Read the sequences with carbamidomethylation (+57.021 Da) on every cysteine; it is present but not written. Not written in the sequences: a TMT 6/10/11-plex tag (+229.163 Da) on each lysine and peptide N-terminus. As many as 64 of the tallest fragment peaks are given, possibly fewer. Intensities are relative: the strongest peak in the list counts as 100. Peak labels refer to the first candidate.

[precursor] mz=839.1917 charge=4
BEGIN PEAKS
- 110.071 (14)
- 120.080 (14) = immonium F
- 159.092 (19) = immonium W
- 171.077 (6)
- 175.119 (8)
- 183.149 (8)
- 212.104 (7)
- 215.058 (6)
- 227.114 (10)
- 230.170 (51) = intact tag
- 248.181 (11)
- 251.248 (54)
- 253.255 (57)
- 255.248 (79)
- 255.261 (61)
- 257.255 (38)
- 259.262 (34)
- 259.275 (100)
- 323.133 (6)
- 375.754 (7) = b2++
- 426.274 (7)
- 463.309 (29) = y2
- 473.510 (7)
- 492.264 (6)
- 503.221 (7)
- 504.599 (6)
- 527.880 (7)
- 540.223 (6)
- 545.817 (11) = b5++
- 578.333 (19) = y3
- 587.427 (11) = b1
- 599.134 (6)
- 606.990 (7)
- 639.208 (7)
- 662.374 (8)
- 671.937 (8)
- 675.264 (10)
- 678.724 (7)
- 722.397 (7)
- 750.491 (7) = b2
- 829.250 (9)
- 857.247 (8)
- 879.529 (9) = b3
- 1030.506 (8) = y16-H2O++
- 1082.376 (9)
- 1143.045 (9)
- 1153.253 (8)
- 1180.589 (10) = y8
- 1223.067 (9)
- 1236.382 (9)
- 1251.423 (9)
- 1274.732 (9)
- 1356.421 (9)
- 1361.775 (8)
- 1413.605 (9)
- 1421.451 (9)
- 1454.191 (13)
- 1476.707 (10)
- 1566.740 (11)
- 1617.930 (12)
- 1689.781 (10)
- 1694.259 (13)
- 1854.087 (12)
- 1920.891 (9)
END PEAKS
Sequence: KYEPNWESIDSRPLPGWFDDSK (confidence 90%)
Molecular formula: C146[13C]12H232N33[15N]3O44
Calculated monoisotopic mass: 3352.7337 Da
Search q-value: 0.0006
Protein: alpha-L-fucosidase (MGAL_10B060485, A0A8B6HR56)
Residues: 280-301
Taxon: Mytilus galloprovincialis
Residues whose order the peaks leave open: P4-N5, W6-L14, P15-D19, S21-K22

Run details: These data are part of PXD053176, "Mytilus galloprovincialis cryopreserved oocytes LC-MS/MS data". The material is from Mytilus galloprovincialis. Experimental condition: material: oocytes; multiplexed conditions: seawater control, DMSO 1.5 M, ethylene glycol 1.5 M, each cryoprotectant with flash freezing or monitored slow freezing; fraction: 6. Digestion protease: trypsin. Instrument for these spectra: LTQ Orbitrap Elite.